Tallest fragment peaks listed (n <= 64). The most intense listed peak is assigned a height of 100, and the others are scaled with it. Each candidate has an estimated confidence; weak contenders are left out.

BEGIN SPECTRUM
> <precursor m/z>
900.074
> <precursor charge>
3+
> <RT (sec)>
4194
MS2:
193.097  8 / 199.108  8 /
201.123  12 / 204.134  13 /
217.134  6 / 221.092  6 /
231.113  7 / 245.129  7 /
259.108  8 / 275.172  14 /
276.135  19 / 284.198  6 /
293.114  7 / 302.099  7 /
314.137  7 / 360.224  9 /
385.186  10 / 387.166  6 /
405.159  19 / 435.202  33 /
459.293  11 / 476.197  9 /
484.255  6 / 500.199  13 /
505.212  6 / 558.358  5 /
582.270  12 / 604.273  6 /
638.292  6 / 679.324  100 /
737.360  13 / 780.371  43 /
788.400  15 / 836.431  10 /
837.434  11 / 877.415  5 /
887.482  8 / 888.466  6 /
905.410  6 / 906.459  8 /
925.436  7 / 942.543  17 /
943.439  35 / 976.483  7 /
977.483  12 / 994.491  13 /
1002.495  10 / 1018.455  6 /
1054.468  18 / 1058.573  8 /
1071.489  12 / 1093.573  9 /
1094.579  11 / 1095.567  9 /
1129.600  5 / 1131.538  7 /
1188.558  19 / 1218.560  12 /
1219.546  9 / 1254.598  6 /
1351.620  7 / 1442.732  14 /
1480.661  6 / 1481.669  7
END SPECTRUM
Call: VALSC[Carbamidomethyl]KEVDEGYEFQYTPFC[Carbamidomethyl]AGK
Confidence: 0.99
Other contenders: -
Mods: carbamidomethylation on C5 and carbamidomethylation on C20 | Formula: C120H176N28O39S2 | Calculated mass: 2697.2091 Da | Intensity explained: 61% | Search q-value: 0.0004 | Precursor neutral mass: 2697.200 Da
Matched peaks: [(204.134, "y2"), (275.172, "y3"), (435.202, "y4"), (582.270, "y5"), (679.324, "y6"), (780.371, "y7"), (943.439, "y8"), (1071.489, "y9"), (1218.560, "y10"), (284.198, "b3"), (788.400, "b7"), (1002.495, "b9"), (1131.538, "b10"), (1188.558, "b11"), (1351.620, "b12"), (1480.661, "b13"), (1054.468, "y9-NH3"), (193.097, "int. GY-CO"), (199.108, "int. TP"), (201.123, "int. LS"), (217.134, "int. PF-CO"), (221.092, "int. GY"), (245.129, "int. PF"), (276.135, "int. FQ"), (293.114, "int. YE"), (302.099, "int. DEG"), (405.159, "int. PFC[Carbamidomethyl]"), (476.197, "int. PFC[Carbamidomethyl]A"), (1481.669, "b13 13C")]

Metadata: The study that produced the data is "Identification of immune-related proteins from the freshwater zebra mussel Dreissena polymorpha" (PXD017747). Material from Dreissena polymorpha was analysed. Cleaved with trypsin. Mass spectrometer: Q Exactive HF.